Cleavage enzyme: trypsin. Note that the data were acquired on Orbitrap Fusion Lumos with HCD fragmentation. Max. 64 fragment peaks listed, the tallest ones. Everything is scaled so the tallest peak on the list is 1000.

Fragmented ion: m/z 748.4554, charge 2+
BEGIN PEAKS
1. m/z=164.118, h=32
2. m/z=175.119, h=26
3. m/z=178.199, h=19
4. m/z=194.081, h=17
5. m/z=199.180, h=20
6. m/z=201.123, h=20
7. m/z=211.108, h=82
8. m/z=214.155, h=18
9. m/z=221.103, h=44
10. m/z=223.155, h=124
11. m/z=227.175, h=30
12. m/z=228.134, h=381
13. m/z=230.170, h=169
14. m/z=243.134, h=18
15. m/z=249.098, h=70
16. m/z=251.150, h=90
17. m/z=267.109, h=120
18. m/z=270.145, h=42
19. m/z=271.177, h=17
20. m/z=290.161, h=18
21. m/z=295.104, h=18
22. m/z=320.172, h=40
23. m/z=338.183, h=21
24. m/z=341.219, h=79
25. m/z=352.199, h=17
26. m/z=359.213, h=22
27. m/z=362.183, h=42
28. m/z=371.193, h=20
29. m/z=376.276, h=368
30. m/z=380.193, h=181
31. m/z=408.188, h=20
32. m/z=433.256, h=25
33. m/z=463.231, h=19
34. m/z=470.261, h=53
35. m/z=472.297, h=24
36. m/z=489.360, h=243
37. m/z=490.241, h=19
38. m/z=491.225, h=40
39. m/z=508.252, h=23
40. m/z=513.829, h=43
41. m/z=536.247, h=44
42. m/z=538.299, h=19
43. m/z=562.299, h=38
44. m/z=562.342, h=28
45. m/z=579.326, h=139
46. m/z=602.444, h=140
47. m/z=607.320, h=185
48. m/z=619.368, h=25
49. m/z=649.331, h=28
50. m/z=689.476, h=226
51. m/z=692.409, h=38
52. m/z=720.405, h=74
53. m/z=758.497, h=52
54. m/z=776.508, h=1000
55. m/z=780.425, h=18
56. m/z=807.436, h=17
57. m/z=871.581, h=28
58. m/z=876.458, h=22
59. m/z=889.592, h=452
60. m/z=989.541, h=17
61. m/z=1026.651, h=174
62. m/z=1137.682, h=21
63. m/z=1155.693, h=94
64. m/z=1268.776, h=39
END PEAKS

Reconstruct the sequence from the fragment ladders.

Neutral precursor mass: 1494.896 Da, from m/z 748.4554 at charge 2+.

y ladder as read from the C-terminus, with water plus a proton (19.018) as the base:
y1 376.276: +357.258 = K(+229.16)
y2 489.360: +113.084 = L/I
y3 602.444: +113.084 = L/I
y4 689.476: +87.032 = S
y5 776.508: +87.032 = S
y6 889.592: +113.084 = L/I
y7 1026.651: +137.059 = H
y8 1155.693: +129.042 = E
y9 1268.776: +113.083 = L/I
Going from the last y ion to the whole peptide (MH+): 227.13 = possibly A + R, or L/I + N, or Q + V (order not shown)

b series, reading in from the N-terminus, initial value a proton (1.007):
b2 228.134: +227.127 = possibly A + R, or L/I + N, or Q + V (order not shown)
b3 341.219: +113.085 = L/I
b4 470.261: +129.042 = E
b5 607.320: +137.059 = H
b6 720.405: +113.085 = L/I
b7 807.436: +87.031 = S

What the steps support is <227.127>LEHLSSLLK[TMT6plex]; they leave the rest open. L is written for L/I.

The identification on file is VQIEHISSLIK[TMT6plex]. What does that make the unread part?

227.127: VQ, 227.127 by calculation
Calculated mass 1494.897 Da; observed 1494.896 Da.

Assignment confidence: 99%
Fragment assignments: y1 +K[TMT6plex] 376.276, y2 +I 489.360, y3 +L 602.444, y4 +S 689.476, y5 +S 776.508, y6 +I 889.592, y7 +H 1026.651, y7^2 513.829, y8 +E 1155.693, y9 +I 1268.776, b2 +VQ 228.134, b3 +I 341.219, b4 +E 470.261, b5 +H 607.320, b6 +I 720.405, b7 +S 807.436, y5-H2O 758.497, y6-H2O 871.581, y8-H2O 1137.682, b2-NH3 211.108, b8-H2O 876.458, b9-H2O 989.541, a5 579.326, a6 692.409, internal-LI-CO 199.180, internal-IS 201.123, internal-HI-CO 223.155, internal-LI 227.175, internal-IE 243.134, internal-EH-H2O 249.098, internal-HI 251.150, internal-EH 267.109, internal-HIS-H2O 320.172, internal-HIS 338.183, internal-IEH-H2O 362.183, internal-QIE 371.193, internal-IEH 380.193, internal-QIEH 508.252, tag ion 230.170